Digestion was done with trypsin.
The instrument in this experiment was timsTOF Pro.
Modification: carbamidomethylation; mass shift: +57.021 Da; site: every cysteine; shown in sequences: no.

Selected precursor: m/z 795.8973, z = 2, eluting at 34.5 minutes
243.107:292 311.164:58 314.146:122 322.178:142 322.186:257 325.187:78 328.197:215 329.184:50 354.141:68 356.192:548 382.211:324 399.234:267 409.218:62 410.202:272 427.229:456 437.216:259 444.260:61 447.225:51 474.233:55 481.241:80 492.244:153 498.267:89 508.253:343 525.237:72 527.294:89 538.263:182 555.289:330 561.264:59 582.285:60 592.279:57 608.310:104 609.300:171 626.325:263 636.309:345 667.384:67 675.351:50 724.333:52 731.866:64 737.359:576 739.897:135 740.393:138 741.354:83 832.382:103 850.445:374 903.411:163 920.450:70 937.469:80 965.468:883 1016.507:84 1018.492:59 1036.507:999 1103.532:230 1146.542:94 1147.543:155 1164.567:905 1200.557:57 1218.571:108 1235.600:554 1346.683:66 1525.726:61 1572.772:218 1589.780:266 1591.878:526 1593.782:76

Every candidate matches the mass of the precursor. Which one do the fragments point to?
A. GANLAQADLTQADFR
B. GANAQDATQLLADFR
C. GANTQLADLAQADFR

A
Matched b and y ions per candidate: 17 for A, 6 for B and 6 for C.

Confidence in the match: high, 99%
Peak assignments: 243.107 is b3 | 322.186 is y2 | 328.197 is a4 | 356.192 is b4 | 399.234 is a5 | 409.218 is b5-H2O | 410.202 is b5-NH3 | 427.229 is b5 | 437.216 is y3 | 474.233 is y8-H2O²⁺ | 508.253 is y4 | 527.294 is a6 | 538.263 is b6-NH3 | 555.289 is b6 | 608.310 is b7-H2O | 609.300 is b7-NH3 | 626.325 is b7 | 636.309 is y5 | 724.333 is b8-NH3 | 731.866 is y13²⁺ | 737.359 is y6 | 741.354 is b8 | 850.445 is y7 | 937.469 is b10-H2O | 965.468 is y8 | 1018.492 is y9-H2O | 1036.507 is y9 | 1146.542 is y10-H2O | 1147.543 is y10-NH3 | 1164.567 is y10 | 1218.571 is y11-NH3 | 1235.600 is y11